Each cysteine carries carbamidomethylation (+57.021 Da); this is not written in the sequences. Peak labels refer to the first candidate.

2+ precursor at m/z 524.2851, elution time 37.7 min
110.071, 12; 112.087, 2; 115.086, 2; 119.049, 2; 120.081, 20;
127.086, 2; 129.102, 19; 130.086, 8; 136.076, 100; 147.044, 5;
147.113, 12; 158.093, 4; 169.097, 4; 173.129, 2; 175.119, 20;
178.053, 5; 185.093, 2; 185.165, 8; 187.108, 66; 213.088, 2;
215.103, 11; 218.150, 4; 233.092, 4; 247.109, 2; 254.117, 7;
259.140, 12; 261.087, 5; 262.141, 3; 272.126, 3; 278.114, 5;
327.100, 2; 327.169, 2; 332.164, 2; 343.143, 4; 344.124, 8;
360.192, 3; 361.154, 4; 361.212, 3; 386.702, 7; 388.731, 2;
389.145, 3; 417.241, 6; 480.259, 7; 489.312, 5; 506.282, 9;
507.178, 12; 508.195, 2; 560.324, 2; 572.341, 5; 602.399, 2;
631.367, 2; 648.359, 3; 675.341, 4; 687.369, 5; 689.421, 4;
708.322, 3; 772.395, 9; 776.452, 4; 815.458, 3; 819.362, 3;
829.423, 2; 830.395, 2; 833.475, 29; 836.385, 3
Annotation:
  147.113 y1
  262.141 y2
  361.212 y3
  489.312 y4
  602.399 y5
  689.421 y6
  776.452 y7
  388.731 y7++
  833.475 y8
  417.241 y8++
  215.103 b2
  272.126 b3
  687.369 b7
  129.102 y1-H2O
  130.086 y1-NH3
  815.458 y8-H2O
  254.117 b3-H2O
  187.108 a2
Peptide: DVGSSIKVDK (90%)
Molecular formula: C44H78N12O17; Calculated mass: 1046.5608 Da; Error: -4.9 ppm; Share of listed intensity explained: 37%; Cleavages seen: 8 of 9; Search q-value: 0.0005; Residues whose order the peaks leave open: D1-V2

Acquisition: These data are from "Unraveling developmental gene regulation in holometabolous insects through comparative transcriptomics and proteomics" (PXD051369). The material is from Bombyx mori. Sample details: material: whole animal; time: egg, freshly laid (white); stage: egg. Protease used: trypsin. Which instrument and fragmentation? Orbitrap Exploris 480 and HCD.